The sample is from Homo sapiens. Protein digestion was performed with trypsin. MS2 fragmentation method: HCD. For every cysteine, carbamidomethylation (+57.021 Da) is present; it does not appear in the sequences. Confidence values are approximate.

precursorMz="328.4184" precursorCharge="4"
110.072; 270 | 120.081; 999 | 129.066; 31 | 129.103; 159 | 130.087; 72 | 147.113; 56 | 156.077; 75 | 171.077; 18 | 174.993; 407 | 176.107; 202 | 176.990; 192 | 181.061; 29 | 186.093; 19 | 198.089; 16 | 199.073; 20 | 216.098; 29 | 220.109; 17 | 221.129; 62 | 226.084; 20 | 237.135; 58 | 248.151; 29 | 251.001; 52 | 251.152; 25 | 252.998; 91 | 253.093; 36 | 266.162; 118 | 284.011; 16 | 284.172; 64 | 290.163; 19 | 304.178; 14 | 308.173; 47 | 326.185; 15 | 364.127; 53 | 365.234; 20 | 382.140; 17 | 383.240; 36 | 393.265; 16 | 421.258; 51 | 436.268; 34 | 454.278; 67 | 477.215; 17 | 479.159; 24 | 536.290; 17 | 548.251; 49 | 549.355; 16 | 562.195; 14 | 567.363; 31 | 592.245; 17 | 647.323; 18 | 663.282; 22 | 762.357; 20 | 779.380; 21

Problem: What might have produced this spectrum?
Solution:
- FTNEDHLAVHK (99%)

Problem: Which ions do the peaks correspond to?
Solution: 147.113 (y1) | 284.172 (y2) | 383.240 (y3) | 454.278 (y4) | 567.363 (y5) | 129.103 (y1-H2O) | 130.087 (y1-NH3) | 266.162 (y2-H2O) | 436.268 (y4-H2O) | 221.129 (a2) | 198.089 (internal TN-H2O) | 216.098 (internal TN) | 237.135 (internal VH) | 251.152 (internal HL) | 253.093 (internal DH) | 308.173 (internal AVH) | 364.127 (internal EDH-H2O) | 382.140 (internal EDH) | 421.258 (internal HLAV) | 110.072 (imm(H)) | 120.081 (imm(F))

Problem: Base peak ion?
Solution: m/z 120.081 is imm(F): the immonium ion of phenylalanine.

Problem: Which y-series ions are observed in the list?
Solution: y1, y2, y3, y4 and y5.

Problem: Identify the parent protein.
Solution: Cyclic AMP-dependent transcription factor ATF-2 (ATF2, P15336), residues 36 to 46 (not unique: other genes encoding it, 1).